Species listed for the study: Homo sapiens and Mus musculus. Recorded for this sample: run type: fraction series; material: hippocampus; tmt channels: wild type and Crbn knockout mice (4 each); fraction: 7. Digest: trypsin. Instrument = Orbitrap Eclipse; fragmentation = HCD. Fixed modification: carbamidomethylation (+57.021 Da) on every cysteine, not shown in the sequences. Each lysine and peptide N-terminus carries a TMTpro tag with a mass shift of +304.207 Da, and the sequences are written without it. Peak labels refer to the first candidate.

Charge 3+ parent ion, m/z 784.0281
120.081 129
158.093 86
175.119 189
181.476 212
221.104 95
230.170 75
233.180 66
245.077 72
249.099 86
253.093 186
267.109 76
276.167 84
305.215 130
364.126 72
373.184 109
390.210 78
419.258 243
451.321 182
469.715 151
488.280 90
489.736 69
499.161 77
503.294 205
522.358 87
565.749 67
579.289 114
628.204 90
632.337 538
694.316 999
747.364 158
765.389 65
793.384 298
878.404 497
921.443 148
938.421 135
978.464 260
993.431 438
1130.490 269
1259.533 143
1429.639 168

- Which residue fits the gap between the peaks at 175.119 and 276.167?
  They sit 101.048 apart, and that matches threonine (T) (residue mass 101.048).

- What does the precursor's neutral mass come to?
  With 1.00728 as the proton mass, (m/z − 1.00728) × 3 = 2349.062 Da.

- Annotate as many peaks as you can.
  {"158.093": "y1-NH3", "175.119": "y1", "245.077": "int(DE)", "249.099": "int(EH-H2O)", "253.093": "int(HD)", "267.109": "int(EH)", "276.167": "y2", "305.215": "intact tag", "373.184": "y3-NH3", "390.210": "y3", "419.258": "b1", "499.161": "int(HDMD)", "503.294": "y4", "565.749": "y9++", "579.289": "b2", "632.337": "y5", "694.316": "b3", "747.364": "y6", "765.389": "a4", "793.384": "b4", "878.404": "y7", "921.443": "b5", "978.464": "b6", "993.431": "y8", "1130.490": "y9", "1259.533": "y10", "1429.639": "y12"}

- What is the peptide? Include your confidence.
  NCDVQGLEHDMDEINTR 99%

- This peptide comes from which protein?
  Microtubule-actin cross-linking factor 1, isoforms 6/7 (Macf1, Q69ZZ9, Mus musculus), residues 1121 to 1137.

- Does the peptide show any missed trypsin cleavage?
  No site was missed.

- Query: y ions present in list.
  y1, y2, y3, y4, y5, y6, y7, y8, y9, y10 and y12.

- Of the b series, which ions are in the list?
  b1, b2, b3, b4, b5 and b6.